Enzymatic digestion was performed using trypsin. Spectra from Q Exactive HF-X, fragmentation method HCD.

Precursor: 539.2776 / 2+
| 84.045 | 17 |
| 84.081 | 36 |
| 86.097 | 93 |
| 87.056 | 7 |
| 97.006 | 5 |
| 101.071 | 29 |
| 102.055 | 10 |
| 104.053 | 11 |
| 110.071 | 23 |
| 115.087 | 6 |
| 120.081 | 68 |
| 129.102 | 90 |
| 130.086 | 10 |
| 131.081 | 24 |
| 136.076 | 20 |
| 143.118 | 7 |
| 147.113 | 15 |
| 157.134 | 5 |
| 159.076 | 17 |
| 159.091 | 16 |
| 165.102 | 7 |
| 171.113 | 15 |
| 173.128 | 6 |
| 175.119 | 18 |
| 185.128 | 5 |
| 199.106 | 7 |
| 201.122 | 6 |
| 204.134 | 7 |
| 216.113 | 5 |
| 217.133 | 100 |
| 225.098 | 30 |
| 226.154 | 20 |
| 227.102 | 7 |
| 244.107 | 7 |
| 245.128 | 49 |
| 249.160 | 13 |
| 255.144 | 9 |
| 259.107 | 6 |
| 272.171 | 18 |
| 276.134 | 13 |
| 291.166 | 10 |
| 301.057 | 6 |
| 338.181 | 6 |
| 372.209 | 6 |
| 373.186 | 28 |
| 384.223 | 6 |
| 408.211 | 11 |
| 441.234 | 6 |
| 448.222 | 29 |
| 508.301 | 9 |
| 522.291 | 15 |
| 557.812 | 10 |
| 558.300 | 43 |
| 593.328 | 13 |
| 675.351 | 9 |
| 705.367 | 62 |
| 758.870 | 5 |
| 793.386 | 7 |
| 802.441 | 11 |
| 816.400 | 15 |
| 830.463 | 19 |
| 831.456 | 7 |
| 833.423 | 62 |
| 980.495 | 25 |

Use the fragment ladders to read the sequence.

Since the precursor at m/z 539.2776 has charge 2+, its neutral mass is 1076.541 Da.

y fragments, read from the C-terminus, starting with one water and one proton (19.018):
y1 175.119: +156.101 = R
y2 272.171: +97.052 = P
y ion 558.300: +286.129 = a stretch that the mass alone does not identify
y ion 705.367: +147.067 = F
y ion 833.423: +128.056 = Q
y ion 980.495: +147.072 = F
Subtracting the last y ion from MH+: 97.05 = P

Beginning at a proton (1.007), read the b ions from the N-terminus:
b2 245.128: +244.121 = a gap that could be F + P, or L/I + M
b3 373.186: +128.058 = Q

Reading, N- to C-terminus: PFQF[286.129]PR (unresolved stretches are given as masses).

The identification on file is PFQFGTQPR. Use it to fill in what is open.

GTQ accounts for the 286.129 gap (calc. 286.128).
Whole peptide: calculated 1076.540 Da, measured 1076.541.

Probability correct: 0.99
Peak identities:
217.133: a2
120.081: immonium F
833.423: y7
705.367: y6
245.128: b2
558.300: y5
101.071: immonium Q
373.186: b3
980.495: y8
175.119: y1
272.171: y2
84.045: immonium Q-NH3
816.400: y7-NH3
408.211: y7-H2O^2
255.144: y2-NH3